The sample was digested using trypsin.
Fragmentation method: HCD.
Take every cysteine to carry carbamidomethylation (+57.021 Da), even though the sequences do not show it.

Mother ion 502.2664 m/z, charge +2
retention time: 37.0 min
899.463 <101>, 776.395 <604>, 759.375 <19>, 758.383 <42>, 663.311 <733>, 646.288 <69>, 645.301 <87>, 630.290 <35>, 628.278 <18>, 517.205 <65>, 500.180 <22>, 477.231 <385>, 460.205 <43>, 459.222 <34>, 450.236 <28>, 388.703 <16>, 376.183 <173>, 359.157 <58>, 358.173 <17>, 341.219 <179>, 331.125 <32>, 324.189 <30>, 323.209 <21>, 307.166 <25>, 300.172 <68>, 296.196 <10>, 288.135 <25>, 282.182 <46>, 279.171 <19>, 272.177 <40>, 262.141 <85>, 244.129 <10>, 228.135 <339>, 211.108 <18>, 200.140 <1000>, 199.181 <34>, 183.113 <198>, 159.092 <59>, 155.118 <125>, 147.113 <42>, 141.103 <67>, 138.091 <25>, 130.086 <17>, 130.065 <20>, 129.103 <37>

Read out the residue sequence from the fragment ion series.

The precursor, m/z 502.2664 with charge state 2+, has neutral mass 1002.518 Da.

The y-ion series, read from the C-terminus, with a start of 19.018 (water plus a proton):
y1 147.113: +128.095 = K
y2 262.141: +115.028 = D
y3 376.183: +114.042 = N
y4 477.231: +101.048 = T
y5 663.311: +186.080 = W
y6 776.395: +113.084 = L/I
MH+ - last y ion: 227.13 = perhaps A + R, or L/I + N, or Q + V (order unknown)

b ions read from the N-terminal end; the starting point is a proton (1.007):
b2 228.135: +227.128 = perhaps A + R, or L/I + N, or Q + V (order unknown)
b3 341.219: +113.084 = L/I

Combined: [gap 227.128]LWTNDK. These steps give only the mass of each gap. Leu and Ile weigh the same, so both are written L.

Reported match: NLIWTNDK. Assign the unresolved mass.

NL weighs 227.127, for the gap of 227.128.
Whole peptide: calculated 1002.513 Da, measured 1002.518.

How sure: 0.99
Annotated peaks: 147.113 is y1; 262.141 is y2; 376.183 is y3; 477.231 is y4; 663.311 is y5; 776.395 is y6; 388.703 is y6²⁺; 228.135 is b2; 341.219 is b3; 129.103 is y1-H2O; 130.086 is y1-NH3; 244.129 is y2-H2O; 358.173 is y3-H2O; 359.157 is y3-NH3; 459.222 is y4-H2O; 460.205 is y4-NH3; 645.301 is y5-H2O; 646.288 is y5-NH3; 758.383 is y6-H2O; 759.375 is y6-NH3; 211.108 is b2-NH3; 323.209 is b3-H2O; 324.189 is b3-NH3; 200.140 is a2; 272.177 is IW-CO internal; 288.135 is WT internal; 300.172 is IW internal; 331.125 is TND internal; 517.205 is WTND internal; 159.092 is imm W